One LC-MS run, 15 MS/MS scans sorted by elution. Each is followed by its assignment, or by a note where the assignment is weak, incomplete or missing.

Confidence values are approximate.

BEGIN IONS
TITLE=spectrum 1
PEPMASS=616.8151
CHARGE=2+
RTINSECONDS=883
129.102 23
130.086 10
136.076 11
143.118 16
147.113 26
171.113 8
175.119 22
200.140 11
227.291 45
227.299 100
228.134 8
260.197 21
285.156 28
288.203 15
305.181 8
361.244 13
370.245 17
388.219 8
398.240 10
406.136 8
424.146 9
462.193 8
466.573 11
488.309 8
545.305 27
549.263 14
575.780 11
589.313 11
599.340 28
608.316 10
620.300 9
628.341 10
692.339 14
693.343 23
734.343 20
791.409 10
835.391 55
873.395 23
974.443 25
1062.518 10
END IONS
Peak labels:
175.119  y1 +R
549.263  y5
620.300  y6 +A
734.343  y7 +N
835.391  y8 +T
1062.518  y10 +NI
171.113  b2 +VA
285.156  b3 +N
398.240  b4 +I
143.118  a2
370.245  a4
Sequence: VANITNADSATR
Probability: 0.99
Calculated mass: 1231.6157 Da
Mass error: -0.0 ppm
Bond coverage: 7 of 11
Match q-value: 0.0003
Observed mass: 1231.616 Da
Residues whose order the peaks leave open: V1-A2, D8-T11

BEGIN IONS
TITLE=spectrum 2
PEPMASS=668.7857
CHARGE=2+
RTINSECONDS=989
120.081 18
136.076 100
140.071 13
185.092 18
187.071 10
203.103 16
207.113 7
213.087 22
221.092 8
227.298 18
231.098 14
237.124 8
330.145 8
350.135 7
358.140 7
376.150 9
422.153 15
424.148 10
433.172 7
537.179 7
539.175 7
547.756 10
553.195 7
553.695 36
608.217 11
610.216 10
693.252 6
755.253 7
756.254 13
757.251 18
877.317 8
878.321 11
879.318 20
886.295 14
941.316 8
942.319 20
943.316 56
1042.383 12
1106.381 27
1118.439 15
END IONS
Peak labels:
350.135  b3 +FSD
1118.439  b10
207.113  a2
120.081  imm(F)
Sequence: FSDEGTHESQIS
Probability: 0.40
Observed mass: 1335.557 Da

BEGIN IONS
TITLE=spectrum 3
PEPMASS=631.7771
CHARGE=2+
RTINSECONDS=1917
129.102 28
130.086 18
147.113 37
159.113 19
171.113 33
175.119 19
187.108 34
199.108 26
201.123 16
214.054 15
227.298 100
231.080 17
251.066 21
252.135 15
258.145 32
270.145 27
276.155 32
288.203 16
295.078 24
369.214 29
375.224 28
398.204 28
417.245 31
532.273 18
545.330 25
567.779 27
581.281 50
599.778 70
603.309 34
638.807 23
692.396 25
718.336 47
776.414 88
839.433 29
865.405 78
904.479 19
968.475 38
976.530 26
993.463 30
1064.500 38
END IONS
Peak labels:
147.113  y1 +K
276.155  y2 +E
375.224  y3 +V
545.330  y5 +GL
692.396  y6 +F
839.433  y7 +M(ox)
968.475  y8 +E
295.078  b2 +MM(diox)
129.102  y1-H2O
130.086  y1-NH3
258.145  y2-H2O
904.479  y8-CH4SO
599.778  precursor-CH4SO++
Sequence: MM(diox)EM(ox)FGLVEK
Probability: 0.50
Close rivals: M(diox)MEM(ox)FGLVEK (0.40)
Same sequence; the site is what is uncertain.
Observed mass: 1261.540 Da

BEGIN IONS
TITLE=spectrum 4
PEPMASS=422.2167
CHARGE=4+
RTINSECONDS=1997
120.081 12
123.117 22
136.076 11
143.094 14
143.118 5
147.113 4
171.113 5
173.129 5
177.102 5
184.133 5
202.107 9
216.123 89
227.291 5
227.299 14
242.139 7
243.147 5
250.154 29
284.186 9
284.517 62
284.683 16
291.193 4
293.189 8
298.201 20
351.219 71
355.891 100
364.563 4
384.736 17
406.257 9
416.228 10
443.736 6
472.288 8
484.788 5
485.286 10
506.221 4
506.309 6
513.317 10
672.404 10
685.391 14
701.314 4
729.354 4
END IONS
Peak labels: none made
Sequence: not identified
Observed mass: 1684.838 Da

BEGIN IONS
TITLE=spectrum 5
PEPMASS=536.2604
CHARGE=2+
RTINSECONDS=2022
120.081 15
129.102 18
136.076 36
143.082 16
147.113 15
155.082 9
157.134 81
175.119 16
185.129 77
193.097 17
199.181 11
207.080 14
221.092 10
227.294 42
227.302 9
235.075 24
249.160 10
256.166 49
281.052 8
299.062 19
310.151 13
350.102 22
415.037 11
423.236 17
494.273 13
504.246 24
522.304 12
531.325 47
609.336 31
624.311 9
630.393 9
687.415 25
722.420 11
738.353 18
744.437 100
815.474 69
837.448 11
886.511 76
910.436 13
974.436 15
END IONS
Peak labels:
310.151  y3 +GHP
423.236  y4 +I
522.304  y5 +V
609.336  y6 +S
722.420  y7 +L
837.448  y8 +D
235.075  b2 +M(ox)S
350.102  b3 +D
207.080  a2
Sequence: M(ox)SDLSVIGHP
Probability: 0.90
Calculated mass: 1070.5066 Da
Mass error: -0.4 ppm
Bond coverage: 6 of 9
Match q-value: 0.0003
Observed mass: 1070.506 Da
Residues whose order the peaks leave open: M1-S2, G8-P10

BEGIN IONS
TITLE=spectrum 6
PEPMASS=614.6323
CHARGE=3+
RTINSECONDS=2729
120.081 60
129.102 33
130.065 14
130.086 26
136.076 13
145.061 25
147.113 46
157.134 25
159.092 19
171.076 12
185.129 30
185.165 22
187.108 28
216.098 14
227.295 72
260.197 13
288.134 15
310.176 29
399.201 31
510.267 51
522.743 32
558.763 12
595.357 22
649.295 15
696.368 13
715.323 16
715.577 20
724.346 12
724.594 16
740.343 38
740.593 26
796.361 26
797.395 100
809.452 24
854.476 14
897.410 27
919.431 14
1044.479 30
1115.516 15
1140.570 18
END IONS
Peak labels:
147.113  y1 +K
510.267  y4 +PHE
797.395  y6 +PW(kyn)
399.201  y6++
1140.570  y9 +TEL
145.061  b2 +SG
216.098  b3 +A
129.102  y1-H2O
130.086  y1-NH3
159.092  imm(W)
Sequence: SGAQATWTELPW(kyn)PHEK
Probability: 0.40
Observed mass: 1840.875 Da

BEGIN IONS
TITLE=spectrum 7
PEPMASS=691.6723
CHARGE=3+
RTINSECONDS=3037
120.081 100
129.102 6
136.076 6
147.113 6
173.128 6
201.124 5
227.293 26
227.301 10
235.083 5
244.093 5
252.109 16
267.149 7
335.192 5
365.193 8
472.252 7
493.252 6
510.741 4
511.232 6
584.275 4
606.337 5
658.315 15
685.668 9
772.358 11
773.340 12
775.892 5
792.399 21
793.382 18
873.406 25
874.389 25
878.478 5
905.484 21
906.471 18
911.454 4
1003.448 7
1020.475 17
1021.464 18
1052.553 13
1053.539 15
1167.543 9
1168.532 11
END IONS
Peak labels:
147.113  y1 +K
335.192  y3 +TS
472.252  y4 +H
658.315  y6 +GE
773.340  y7 +N(deam)
874.389  y8 +T
1021.464  y9 +F
511.232  y9++
1168.532  y10 +F
911.454  y16++
252.109  b2 +NH
365.193  b3 +L
493.252  b4 +Q
606.337  b5 +L
792.399  b7 +EG
905.484  b8 +L
1052.553  b9 +F
129.102  y1-H2O
1003.448  y9-H2O
235.083  b2-NH3
685.668  precursor-H2O+++
120.081  imm(F)
Sequence: NHLQLEGLFFTN(deam)GEHTSK
Probability: 0.95
Calculated mass: 2071.9963 Da
Mass error: -0.6 ppm
Bond coverage: 13 of 17
Observed mass: 2071.995 Da
Residues whose order the peaks leave open: N1-H2, E6-G7, G13-E14, T16-S17

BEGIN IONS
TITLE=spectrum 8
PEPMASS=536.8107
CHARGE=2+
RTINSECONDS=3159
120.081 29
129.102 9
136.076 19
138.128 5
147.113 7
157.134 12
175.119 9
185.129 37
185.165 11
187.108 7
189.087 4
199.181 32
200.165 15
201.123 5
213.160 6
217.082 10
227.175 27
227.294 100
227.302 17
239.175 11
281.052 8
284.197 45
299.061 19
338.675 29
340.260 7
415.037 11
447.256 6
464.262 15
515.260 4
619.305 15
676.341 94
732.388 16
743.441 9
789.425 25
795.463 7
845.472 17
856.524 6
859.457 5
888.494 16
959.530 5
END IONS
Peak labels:
175.119  y1 +R
464.262  y4 +AAF
676.341  y6 +PD
338.675  y6++
789.425  y7 +L
888.494  y8 +V
959.530  y9 +A
185.129  b2 +LA
284.197  b3 +V
157.134  a2
185.165  int VL-CO
213.160  int VL
120.081  imm(F)
Sequence: LAVLPDAAFR
Probability: 0.99
Calculated mass: 1071.6077 Da
Mass error: -0.8 ppm
Bond coverage: 6 of 9
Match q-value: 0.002
Observed mass: 1071.607 Da
Residues whose order the peaks leave open: P5-D6, A7-F9

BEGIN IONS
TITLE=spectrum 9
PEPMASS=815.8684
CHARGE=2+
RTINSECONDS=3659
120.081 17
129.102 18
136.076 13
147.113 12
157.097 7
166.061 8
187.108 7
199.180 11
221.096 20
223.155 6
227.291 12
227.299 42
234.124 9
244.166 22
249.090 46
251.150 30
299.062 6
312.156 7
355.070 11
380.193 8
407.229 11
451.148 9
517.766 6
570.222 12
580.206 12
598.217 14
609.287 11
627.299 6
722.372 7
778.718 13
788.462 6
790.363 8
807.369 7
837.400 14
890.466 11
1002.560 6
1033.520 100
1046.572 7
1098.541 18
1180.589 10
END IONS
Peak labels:
147.113  y1 +K
244.166  y2 +P
407.229  y3 +Y
609.287  y5 +SD
722.372  y6 +L
837.400  y7 +D
1033.520  y9 +PV
1180.589  y10 +F
249.090  b2 +M(ox)T
451.148  b4 +SN(deam)
598.217  b5 +F
129.102  y1-H2O
580.206  b5-H2O
221.096  a2
570.222  a5
312.156  int PVD
627.299  int PVDLSD
120.081  imm(F)
136.076  imm(Y)
Sequence: M(ox)TSN(deam)FPVDLSDYPK
Probability: 0.95
Calculated mass: 1629.7232 Da
Mass error: -0.6 ppm
Bond coverage: 9 of 13
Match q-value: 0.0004
Observed mass: 1629.722 Da
Residues whose order the peaks leave open: M1-T2, S3-N4, P6-V7, S10-D11

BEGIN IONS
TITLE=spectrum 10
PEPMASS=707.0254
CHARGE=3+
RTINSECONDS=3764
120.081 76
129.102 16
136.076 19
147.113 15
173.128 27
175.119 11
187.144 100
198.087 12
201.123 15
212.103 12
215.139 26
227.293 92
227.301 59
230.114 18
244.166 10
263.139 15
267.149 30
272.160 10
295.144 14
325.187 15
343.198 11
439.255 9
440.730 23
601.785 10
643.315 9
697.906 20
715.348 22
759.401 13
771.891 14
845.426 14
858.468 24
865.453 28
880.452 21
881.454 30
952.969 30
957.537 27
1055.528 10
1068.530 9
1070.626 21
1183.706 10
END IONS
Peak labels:
147.113  y1 +K
865.453  y8
1055.528  y9 +W(kyn)
601.785  y10++ +M(ox)
715.348  y12++ +NI
771.891  y13++ +L
845.426  y14++ +F
952.969  y17++ +GSA
215.139  b2 +TL
272.160  b3 +G
129.102  y1-H2O
187.144  a2
244.166  a3
120.081  imm(F)
Sequence: TLGSAFLNIM(ox)W(kyn)PHEIANGK
Probability: 0.90
Calculated mass: 2118.0568 Da
Mass error: -1.2 ppm
Bond coverage: 9 of 18
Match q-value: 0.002
Observed mass: 2118.054 Da
Residues whose order the peaks leave open: T1-L2, S4-A5, N8-I9, P12-G18

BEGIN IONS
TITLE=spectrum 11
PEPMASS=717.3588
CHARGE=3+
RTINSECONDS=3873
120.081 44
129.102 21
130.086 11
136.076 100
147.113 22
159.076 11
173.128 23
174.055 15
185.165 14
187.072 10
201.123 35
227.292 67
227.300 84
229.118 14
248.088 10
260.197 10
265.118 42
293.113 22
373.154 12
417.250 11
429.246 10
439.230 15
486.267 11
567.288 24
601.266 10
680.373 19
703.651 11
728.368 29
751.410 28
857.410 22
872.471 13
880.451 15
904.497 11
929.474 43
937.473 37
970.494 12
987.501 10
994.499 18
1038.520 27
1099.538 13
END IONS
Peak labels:
147.113  y1 +K
429.246  y4 +PGQ
486.267  y5 +G
728.368  y8 +GGQ
857.410  y9 +E
970.494  y10 +L
1099.538  y11 +E
417.250  b3 +W(kyn)LL
129.102  y1-H2O
130.086  y1-NH3
373.154  int PM(ox)Q
601.266  int PM(ox)QVE
136.076  imm(Y)
Sequence: W(kyn)LLYPM(ox)QVELEGGQGPGQK
Probability: 0.35
Close rivals: W(kyn)LLYP(ox)MQVELEGGQGPGQK (0.05)
Same sequence; the site is what is uncertain.
Observed mass: 2149.055 Da

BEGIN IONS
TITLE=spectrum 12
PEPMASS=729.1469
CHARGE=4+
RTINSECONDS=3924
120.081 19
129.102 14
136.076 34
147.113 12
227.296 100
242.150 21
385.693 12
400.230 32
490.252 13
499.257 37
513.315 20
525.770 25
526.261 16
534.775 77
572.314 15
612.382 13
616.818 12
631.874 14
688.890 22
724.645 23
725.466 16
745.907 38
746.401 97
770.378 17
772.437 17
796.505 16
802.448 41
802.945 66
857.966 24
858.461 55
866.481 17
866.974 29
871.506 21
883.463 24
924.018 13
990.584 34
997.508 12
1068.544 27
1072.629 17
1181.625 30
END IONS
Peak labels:
400.230  y4
513.315  y5 +L
612.382  y6 +V
725.466  y7 +L
796.505  y8 +A
990.584  y10 +GH
688.890  y14++
745.907  y15++ +N
802.448  y16++ +I
866.481  y17++ +Q
770.378  b6
385.693  b6++
883.463  b7 +I
997.508  b8 +N
499.257  b8++
1068.544  b9 +A
534.775  b9++
1181.625  b10 +L
1072.629  y11-NH3
857.966  y17-NH3++
490.252  b8-H2O++
525.770  b9-H2O++
526.261  b9-NH3++
724.645  precursor-NH3++++
242.150  int QL
802.945  y16++ iso1
858.461  y17-NH3++ iso1
Sequence: QEDRQLINALQINN(deam)TAVGHALVLPAGR via the M+1 peak
Probability: 0.70
Close rivals: QEDRQLINALQIN(deam)NTAVGHALVLPAGR via the M+1 peak (0.20)
Observed mass: 2912.558 Da (M+1 peak)

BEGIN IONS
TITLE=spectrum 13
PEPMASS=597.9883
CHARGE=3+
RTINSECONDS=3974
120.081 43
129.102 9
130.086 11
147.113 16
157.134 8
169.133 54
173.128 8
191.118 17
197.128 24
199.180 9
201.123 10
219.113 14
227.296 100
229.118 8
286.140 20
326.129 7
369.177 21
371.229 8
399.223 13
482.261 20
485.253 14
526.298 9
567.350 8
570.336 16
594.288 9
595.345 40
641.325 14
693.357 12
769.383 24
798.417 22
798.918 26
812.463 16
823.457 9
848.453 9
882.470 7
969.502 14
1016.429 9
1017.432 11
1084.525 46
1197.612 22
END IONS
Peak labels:
147.113  y1 +K
526.298  y4 +HLE
641.325  y5 +D
769.383  y6 +Q
882.470  y7 +L
969.502  y8 +S
485.253  y8++
1084.525  y9 +D
1197.612  y10 +I
798.417  y14++
197.128  b2 +PV
369.177  b4 +GD
482.261  b5 +L
595.345  b6 +L
823.457  b8 +ID
129.102  y1-H2O
130.086  y1-NH3
371.229  y3-H2O
693.357  b13-H2O++
169.133  a2
567.350  a6
173.128  int SL-CO
201.123  int SL
229.118  int DL
286.140  int GDL
399.223  int GDLL
798.918  y14++ iso1
Sequence: PVGDLLIDSLQDHLEK
Probability: 0.50
Close rivals: PVGDLLIDSLQDHIEK (0.50)
Leucine and isoleucine cannot be told apart here.
Observed mass: 1790.943 Da

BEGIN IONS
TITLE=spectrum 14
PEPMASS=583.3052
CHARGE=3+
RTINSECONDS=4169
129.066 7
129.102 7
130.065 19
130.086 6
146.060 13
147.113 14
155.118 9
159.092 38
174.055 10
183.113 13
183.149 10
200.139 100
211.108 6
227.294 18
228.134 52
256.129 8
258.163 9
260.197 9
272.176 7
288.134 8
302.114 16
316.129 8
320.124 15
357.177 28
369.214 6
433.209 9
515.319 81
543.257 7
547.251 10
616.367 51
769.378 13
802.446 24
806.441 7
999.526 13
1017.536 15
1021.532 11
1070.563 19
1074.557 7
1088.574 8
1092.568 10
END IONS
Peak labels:
147.113  y1 +K
260.197  y2 +L
515.319  y5 +PSA
258.163  y5++
616.367  y6 +T
802.446  y7 +W
1017.536  y10 +GGT
1088.574  y11 +A
228.134  b2 +NL
357.177  b3 +E
547.251  b4 +W(kyn)
129.102  y1-H2O
130.086  y1-NH3
999.526  y10-H2O
1070.563  y11-H2O
211.108  b2-NH3
200.139  a2
129.066  int AG
256.129  int PSA
288.134  int TW
302.114  int EW(kyn)-H2O
320.124  int EW(kyn)
369.214  int PSAL
433.209  int LEW(kyn)
159.092  imm(W)
Sequence: NLEW(kyn)IAGGTWTPSALK
Probability: 0.80
Observed mass: 1746.894 Da

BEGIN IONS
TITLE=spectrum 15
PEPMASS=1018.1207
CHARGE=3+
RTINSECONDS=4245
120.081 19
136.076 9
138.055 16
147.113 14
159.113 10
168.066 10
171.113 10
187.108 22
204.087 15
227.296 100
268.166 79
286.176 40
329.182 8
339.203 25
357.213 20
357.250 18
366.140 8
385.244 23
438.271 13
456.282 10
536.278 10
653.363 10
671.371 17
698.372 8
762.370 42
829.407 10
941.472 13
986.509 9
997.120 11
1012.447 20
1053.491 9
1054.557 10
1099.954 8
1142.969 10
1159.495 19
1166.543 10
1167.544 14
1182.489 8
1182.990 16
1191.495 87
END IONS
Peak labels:
147.113  y1 +K
536.278  y4 +M(ox)LE
762.370  y6 +PE
1053.491  y8 +YQ
1142.969  y19++
1191.495  y20++ +P
187.108  b2 +VS
286.176  b3 +V
385.244  b4 +V
456.282  b5 +A
671.371  b7 +NT
698.372  y6-CH4SO
1159.495  y20-CH4SO++
1182.489  y20-H2O++
1182.990  y20-NH3++
268.166  b3-H2O
438.271  b5-H2O
653.363  b7-H2O
159.113  a2
357.250  a4
1012.447  precursor-NH3+++
171.113  int VA
357.213  int SVVA
120.081  imm(F)
136.076  imm(Y)
Sequence: VSVVANTPSGPVEAFDFDEYQPEM(ox)LEK and a calcium ion in place of two protons (+37.947 Da), position not fixed by the fragments
Probability: 0.40
Observed mass: 3051.340 Da

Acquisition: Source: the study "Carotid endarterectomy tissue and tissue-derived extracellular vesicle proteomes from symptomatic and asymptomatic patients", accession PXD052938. Source species: Homo sapiens. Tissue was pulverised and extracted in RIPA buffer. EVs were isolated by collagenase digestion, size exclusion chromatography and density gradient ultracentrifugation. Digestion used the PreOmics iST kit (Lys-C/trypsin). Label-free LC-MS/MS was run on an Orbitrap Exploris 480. Protease used: trypsin. Spectra were recorded on Orbitrap Exploris 480 using HCD fragmentation.